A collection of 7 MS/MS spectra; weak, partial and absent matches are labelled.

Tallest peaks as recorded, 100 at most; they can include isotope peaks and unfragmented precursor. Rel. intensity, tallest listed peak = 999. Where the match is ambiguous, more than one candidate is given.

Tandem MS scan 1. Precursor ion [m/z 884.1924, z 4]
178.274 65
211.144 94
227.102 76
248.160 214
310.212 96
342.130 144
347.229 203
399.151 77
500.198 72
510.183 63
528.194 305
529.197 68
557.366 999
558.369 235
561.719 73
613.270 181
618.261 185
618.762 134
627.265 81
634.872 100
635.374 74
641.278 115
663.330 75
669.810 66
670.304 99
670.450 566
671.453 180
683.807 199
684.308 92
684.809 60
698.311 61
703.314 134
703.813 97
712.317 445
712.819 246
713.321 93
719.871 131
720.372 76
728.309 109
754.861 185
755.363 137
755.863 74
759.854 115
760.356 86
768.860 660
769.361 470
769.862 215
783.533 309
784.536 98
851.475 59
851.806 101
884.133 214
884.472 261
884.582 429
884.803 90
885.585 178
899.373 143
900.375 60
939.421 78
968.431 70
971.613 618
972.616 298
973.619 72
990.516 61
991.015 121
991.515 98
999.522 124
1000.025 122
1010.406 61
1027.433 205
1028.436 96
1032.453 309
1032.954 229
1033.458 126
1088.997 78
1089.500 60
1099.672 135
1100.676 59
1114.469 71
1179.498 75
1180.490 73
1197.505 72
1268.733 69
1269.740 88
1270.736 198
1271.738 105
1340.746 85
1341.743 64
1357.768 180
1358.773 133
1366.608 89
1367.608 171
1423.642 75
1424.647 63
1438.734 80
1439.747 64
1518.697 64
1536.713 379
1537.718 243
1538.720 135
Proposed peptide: TSHKM[Oxidation]S[Phospho]PTSSIIGIPEDGELSGNQSTILPIVTK
Probability correct: 0.65
Close rivals: TS[Phospho]HKM[Oxidation]SPTSSIIGIPEDGELSGNQSTILPIVTK (prob. 0.10); TSHKM[Oxidation]SPTS[Phospho]SIIGIPEDGELSGNQSTILPIVTK (prob. 0.05)
The site of the modification is ambiguous.
Measured neutral mass: 3532.740 Da
Peak labels, assuming the first: 557.366 = y5, 768.860 = b14(2+), 971.613 = y9, 670.450 = y6, 769.361 = b14(2+) isotope, 712.317 = b13(2+), 1536.713 = b14, 783.533 = y7, 1032.453 = b19(2+), 528.194 = PEDGE internal, 972.616 = y9 isotope, 712.819 = b13(2+) isotope, 1537.718 = b14 isotope, 558.369 = y5 isotope, 1032.954 = b19(2+) isotope, 769.862 = b14(2+) 2nd isotope, 248.160 = y2, 347.229 = y3, 683.807 = b12(2+), 1270.736 = y12, 618.261 = b11-H2O(2+), 1357.768 = y13, 671.453 = y6 isotope, 1367.608 = b26-NH3(2+), 342.130 = PED internal, 1538.720 = b14 2nd isotope, 1099.672 = y10, 703.314 = b13-H2O(2+), 618.762 = b11-H2O(2+) isotope, 1358.773 = y13 isotope, 719.871 = b14-H3PO4(2+), 1033.458 = b19(2+) 2nd isotope, 999.522 = y19(2+), 1000.025 = y19(2+) isotope, 991.015 = y19-NH3(2+), 759.854 = b14-H2O(2+), 641.278 = PEDGEL internal, 1271.738 = y12 isotope, 670.304 = b6-H3PO4, 991.515 = y19-NH3(2+) isotope, 784.536 = y7 isotope, 703.813 = b13-H2O(2+) isotope, 310.212 = PIV internal, 211.144 = IP internal, 713.321 = b13(2+) 2nd isotope, 684.308 = b12(2+) isotope, 1366.608 = b12, 760.356 = b14-H2O(2+) isotope, 1340.746 = y13-NH3, 627.265 = b11(2+), 1438.734 = b14-H3PO4, 1088.997 = b20(2+), 939.421 = b17(2+), 399.151 = PEDG internal, 720.372 = b14-H3PO4(2+) isotope, 227.102 = PE internal, 663.330 = b13-H3PO4(2+), 561.719 = b10-H2O(2+), 973.619 = y9 2nd isotope, 529.197 = PEDGE internal isotope, 1518.697 = b14-H2O, 1341.743 = y13-NH3 isotope, 1439.747 = b14-H3PO4 isotope, 990.516 = y19-H2O(2+), 684.809 = b12(2+) 2nd isotope, 1089.500 = b20(2+) isotope, 1100.676 = y10 isotope

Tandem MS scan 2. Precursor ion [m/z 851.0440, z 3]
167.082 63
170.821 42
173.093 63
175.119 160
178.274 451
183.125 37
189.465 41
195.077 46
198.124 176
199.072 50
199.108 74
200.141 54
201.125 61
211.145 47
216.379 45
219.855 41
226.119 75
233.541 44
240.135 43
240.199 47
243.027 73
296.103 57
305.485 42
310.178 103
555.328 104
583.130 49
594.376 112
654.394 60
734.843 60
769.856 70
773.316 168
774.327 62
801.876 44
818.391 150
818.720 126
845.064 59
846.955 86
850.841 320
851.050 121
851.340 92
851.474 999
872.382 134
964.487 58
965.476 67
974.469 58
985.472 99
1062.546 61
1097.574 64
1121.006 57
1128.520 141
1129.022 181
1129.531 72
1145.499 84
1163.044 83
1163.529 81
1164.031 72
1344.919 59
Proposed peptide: unidentified
Measured neutral mass: 2550.110 Da

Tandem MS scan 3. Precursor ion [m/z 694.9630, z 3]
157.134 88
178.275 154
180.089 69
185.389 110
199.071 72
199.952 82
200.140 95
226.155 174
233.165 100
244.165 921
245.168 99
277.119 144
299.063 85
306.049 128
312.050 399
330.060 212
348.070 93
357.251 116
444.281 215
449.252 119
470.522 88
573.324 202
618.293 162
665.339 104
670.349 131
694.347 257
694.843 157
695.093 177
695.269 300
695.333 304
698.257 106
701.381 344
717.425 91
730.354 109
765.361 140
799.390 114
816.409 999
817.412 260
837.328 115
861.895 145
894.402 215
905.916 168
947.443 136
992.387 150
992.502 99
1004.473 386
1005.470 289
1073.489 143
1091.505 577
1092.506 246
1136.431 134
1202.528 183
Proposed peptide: AKT[Phospho]M[Oxidation]TSFESGMDQESLPK
Probability correct: 0.45
Close rivals: AKTM[Oxidation]TS[Phospho]FESGMDQESLPK (prob. 0.35); AKTM[Oxidation]T[Phospho]SFESGMDQESLPK (prob. 0.20)
The site of the modification is ambiguous.
Measured neutral mass: 2081.867 Da
Peak labels, assuming the first: 816.409 = y7, 244.165 = y2, 1091.505 = y10, 1004.473 = y9, 701.381 = y6, 1005.470 = y9 isotope, 817.412 = y7 isotope, 1092.506 = y10 isotope, 444.281 = y4, 894.402 = b8-H3PO4, 573.324 = y5, 1202.528 = y11-H2O, 226.155 = y2-H2O, 618.293 = b6-H3PO4, 992.387 = b8, 277.119 = FE internal, 1073.489 = y10-H2O, 765.361 = b7-H3PO4, 947.443 = y8, 1136.431 = b10, 357.251 = y3, 799.390 = y7-NH3, 698.257 = b6-H2O, 245.168 = y2 isotope, 200.140 = b2

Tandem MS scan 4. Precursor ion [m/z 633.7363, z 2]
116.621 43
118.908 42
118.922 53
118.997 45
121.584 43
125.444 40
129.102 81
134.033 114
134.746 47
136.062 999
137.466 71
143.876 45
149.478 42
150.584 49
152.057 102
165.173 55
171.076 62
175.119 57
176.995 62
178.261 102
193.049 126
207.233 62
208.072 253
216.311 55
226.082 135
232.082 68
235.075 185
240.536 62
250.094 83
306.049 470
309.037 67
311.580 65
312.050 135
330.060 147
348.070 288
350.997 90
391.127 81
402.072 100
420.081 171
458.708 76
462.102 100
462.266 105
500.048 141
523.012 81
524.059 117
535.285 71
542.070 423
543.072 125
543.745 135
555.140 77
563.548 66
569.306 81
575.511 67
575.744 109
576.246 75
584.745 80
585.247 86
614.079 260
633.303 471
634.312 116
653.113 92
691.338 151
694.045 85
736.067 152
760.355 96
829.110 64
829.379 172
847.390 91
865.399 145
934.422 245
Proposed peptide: M[Oxidation]SS[Phospho]SSGGDSISR
Probability correct: 0.75
Close rivals: M[Oxidation]SSSS[Phospho]GGDSISR (prob. 0.15); M[Oxidation]SSS[Phospho]SGGDSISR (prob. 0.05)
The site of the modification is ambiguous.
Measured neutral mass: 1265.458 Da
Peak labels, assuming the first: 934.422 = y10-H3PO4, 235.075 = b2, 691.338 = y7, 865.399 = y9, 462.266 = y4, 402.072 = b3, 760.355 = y8-H2O, 847.390 = y9-H2O, 585.247 = precursor-H3PO4(2+) isotope, 391.127 = b4-H3PO4, 584.745 = precursor-H3PO4(2+), 171.076 = b2-CH4SO, 175.119 = y1

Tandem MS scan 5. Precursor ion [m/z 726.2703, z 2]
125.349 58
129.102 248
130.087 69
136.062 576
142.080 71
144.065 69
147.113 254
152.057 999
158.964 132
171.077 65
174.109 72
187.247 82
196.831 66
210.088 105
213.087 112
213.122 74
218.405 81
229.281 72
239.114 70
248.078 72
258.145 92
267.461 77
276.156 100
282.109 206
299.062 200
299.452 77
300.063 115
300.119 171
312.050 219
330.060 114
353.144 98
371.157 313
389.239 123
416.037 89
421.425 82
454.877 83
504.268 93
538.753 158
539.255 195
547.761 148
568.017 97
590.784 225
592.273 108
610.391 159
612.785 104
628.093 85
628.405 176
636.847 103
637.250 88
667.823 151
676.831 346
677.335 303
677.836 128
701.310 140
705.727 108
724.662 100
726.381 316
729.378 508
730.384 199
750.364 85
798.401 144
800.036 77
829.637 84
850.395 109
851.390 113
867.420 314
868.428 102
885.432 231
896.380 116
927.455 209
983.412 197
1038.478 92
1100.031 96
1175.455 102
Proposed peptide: [Acetyl]-TS[Phospho]SASS[Phospho]PQDLEK
Probability correct: 0.65
Close rivals: [Acetyl]-TSS[Phospho]ASS[Phospho]PQDLEK (prob. 0.25); [Acetyl]-T[Phospho]SSASS[Phospho]PQDLEK (prob. 0.05)
The site of the modification is ambiguous.
Measured neutral mass: 1450.526 Da
Peak labels, assuming the first: 729.378 = y6, 371.157 = b4-H3PO4, 147.113 = y1, 129.102 = y1-H2O, 885.432 = y8-H3PO4, 730.384 = y6 isotope, 983.412 = y8, 300.119 = b3-H3PO4, 798.401 = y7-H3PO4, 389.239 = y3, 896.380 = y7, 213.087 = b2-H3PO4, 276.156 = y2, 504.268 = y4, 258.145 = y2-H2O, 144.065 = b1, 130.087 = y1-NH3

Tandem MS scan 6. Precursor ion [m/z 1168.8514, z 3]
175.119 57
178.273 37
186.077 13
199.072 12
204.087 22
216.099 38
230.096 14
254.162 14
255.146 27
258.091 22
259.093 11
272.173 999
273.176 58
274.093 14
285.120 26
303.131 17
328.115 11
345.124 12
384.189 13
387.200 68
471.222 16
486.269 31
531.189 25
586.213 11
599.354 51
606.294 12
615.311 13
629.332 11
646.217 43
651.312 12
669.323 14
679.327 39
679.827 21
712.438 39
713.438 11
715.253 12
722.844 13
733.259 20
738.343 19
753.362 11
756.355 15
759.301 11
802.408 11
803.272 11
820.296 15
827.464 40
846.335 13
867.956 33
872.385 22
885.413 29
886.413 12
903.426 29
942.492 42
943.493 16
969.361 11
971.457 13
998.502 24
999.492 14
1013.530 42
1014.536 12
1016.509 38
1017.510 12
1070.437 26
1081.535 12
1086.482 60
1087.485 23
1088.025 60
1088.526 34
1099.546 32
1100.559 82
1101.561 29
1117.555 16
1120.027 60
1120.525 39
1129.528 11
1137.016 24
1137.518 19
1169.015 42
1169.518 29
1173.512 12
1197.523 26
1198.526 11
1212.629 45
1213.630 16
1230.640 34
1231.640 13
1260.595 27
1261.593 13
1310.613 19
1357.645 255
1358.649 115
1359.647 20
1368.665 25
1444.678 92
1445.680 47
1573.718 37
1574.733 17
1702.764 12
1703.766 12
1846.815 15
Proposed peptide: SQSVS[Phospho]PTSFLTISNEGSEESPC[Carbamidomethyl]SADDLLVDPR
Probability correct: 0.70
Close rivals: SQSVSPTS[Phospho]FLTISNEGSEESPC[Carbamidomethyl]SADDLLVDPR (prob. 0.15); SQSVSPT[Phospho]SFLTISNEGSEESPC[Carbamidomethyl]SADDLLVDPR (prob. 0.05)
The site of the modification is ambiguous.
Measured neutral mass: 3503.532 Da
Peak labels, assuming the first: 272.173 = y2, 1357.645 = y12, 1358.649 = y12 isotope, 1444.678 = y13, 1100.559 = y10, 387.200 = y3, 273.176 = y2 isotope, 175.119 = y1, 599.354 = y5, 1445.680 = y13 isotope, 646.217 = PC[Carbamidomethyl]SADD internal, 1013.530 = y9, 942.492 = y8, 827.464 = y7, 679.327 = y12(2+), 712.438 = y6, 1016.509 = b10-H3PO4, 216.099 = b2, 1573.718 = y14, 1230.640 = b12-H3PO4, 486.269 = y4, 903.426 = b9-H3PO4, 1101.561 = y10 isotope, 255.146 = y2-NH3, 1260.595 = y11, 1197.523 = b11-H2O, 285.120 = b3-H2O, 531.189 = PC[Carbamidomethyl]SAD internal, 258.091 = PC[Carbamidomethyl] internal, 679.827 = y12(2+) isotope, 1359.647 = y12 2nd isotope, 1310.613 = b12-H2O, 303.131 = b3, 1574.733 = y14 isotope, 943.493 = y8 isotope, 1117.555 = b11-H3PO4, 471.222 = b5-H3PO4, 1846.815 = y17, 756.355 = b8-H3PO4, 230.096 = PC[Carbamidomethyl]-CO internal, 254.162 = y2-H2O, 669.323 = b7-H3PO4, 1261.593 = y11 isotope, 384.189 = b4-H2O, 1231.640 = b12-H3PO4 isotope, 722.844 = y13(2+), 345.124 = SPC[Carbamidomethyl] internal, 1703.766 = y15 isotope, 1702.764 = y15, 199.072 = b2-NH3, 1014.536 = y9 isotope, 1017.510 = b10-H3PO4 isotope, 713.438 = y6 isotope, 259.093 = EE internal, 1198.526 = b11-H2O isotope

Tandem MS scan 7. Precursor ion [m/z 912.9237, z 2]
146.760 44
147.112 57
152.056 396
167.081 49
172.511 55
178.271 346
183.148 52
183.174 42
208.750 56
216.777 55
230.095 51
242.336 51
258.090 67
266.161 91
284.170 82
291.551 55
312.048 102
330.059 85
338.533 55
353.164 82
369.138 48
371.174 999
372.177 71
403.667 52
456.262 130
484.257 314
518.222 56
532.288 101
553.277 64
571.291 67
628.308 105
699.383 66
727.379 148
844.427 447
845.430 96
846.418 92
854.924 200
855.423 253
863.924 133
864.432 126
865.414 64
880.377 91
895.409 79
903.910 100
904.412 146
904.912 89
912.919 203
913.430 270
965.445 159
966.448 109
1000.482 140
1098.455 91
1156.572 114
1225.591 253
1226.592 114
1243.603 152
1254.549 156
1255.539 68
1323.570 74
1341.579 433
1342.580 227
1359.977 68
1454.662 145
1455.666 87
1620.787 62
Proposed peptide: C[Carbamidomethyl]PLLSGVSS[Phospho]PTNFTHK
Probability correct: 0.90
Close rivals: C[Carbamidomethyl]PLLSGVS[Phospho]SPTNFTHK (prob. 0.10)
The site of the modification is ambiguous.
Calculated monoisotopic mass: 1823.8277 Da; Matched intensity: 65%; Bonds covered: 10 of 15; Measured neutral mass: 1823.833 Da; Order not shown by the fragments: C1-P2, S8-S9, P10-N12, F13-T14
Peak labels, assuming the first: 371.174 = b3, 844.427 = y7, 1341.579 = y12, 484.257 = b4, 913.430 = precursor(2+) isotope, 1342.580 = y12 isotope, 912.919 = precursor(2+), 1254.549 = y11, 1243.603 = y12-H3PO4, 727.379 = b7, 904.412 = precursor-NH3(2+), 1454.662 = y13, 1000.482 = y9-H3PO4, 863.924 = precursor-H3PO4(2+), 456.262 = a4, 864.432 = precursor-H3PO4(2+) isotope, 1156.572 = y11-H3PO4, 628.308 = b6, 532.288 = y4, 903.910 = precursor-H2O(2+), 845.430 = y7 isotope, 1098.455 = y9, 266.161 = y2-H2O, 904.912 = precursor-NH3(2+) isotope, 1455.666 = y13 isotope, 284.170 = y2, 353.164 = b3-H2O, 1323.570 = y12-H2O, 372.177 = b3 isotope, 1255.539 = y11 isotope, 571.291 = b5, 258.090 = b2, 699.383 = a7, 553.277 = b5-H2O, 147.112 = y1, 230.095 = a2

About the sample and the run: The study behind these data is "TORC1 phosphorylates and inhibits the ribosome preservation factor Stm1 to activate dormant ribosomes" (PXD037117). Species in the dataset: Saccharomyces cerevisiae and Homo sapiens. The study asks how TORC1 controls dormant ribosomes held by the preservation factor Stm1 under rapamycin or nitrogen starvation, and whether TORC1 phosphorylates Stm1 on re-feeding; the mammalian ortholog SERBP1 is also studied. Recorded on Orbitrap Fusion Lumos.